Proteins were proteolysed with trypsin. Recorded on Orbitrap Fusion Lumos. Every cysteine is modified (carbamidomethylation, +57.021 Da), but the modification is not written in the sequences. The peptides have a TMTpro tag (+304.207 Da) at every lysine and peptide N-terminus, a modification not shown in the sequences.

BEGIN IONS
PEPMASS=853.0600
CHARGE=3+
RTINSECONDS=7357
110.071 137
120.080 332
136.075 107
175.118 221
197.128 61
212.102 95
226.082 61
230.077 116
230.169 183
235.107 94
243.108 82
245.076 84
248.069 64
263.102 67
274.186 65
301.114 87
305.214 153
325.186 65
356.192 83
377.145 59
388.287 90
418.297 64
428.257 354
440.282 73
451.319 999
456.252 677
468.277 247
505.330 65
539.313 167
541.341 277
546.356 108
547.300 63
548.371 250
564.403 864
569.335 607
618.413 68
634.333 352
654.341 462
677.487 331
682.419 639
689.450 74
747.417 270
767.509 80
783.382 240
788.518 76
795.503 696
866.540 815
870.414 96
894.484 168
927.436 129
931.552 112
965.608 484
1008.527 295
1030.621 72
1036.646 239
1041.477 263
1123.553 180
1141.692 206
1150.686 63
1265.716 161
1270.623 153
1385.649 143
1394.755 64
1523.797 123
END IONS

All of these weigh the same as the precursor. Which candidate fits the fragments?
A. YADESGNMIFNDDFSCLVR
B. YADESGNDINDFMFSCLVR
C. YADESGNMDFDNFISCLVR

C, peptide YADESGNMDFDNFISCLVR.

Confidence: very high
Ions assigned: y1+ at 175.118, y2+ at 274.186, y4+ at 547.300, y5+ at 634.333, y6+ at 747.417, y7+ at 894.484, y8+ at 1008.527, y9+ at 1123.553, y10+ at 1270.623, y11+ at 1385.649, b1+ at 468.277, b2+ at 539.313, b3+ at 654.341, b4+ at 783.382, b5+ at 870.414, b6+ at 927.436, b7+ at 1041.477, a1+ at 440.282, int(FDN) at 377.145, imm F at 120.080, imm Y at 136.075, tag ion at 305.214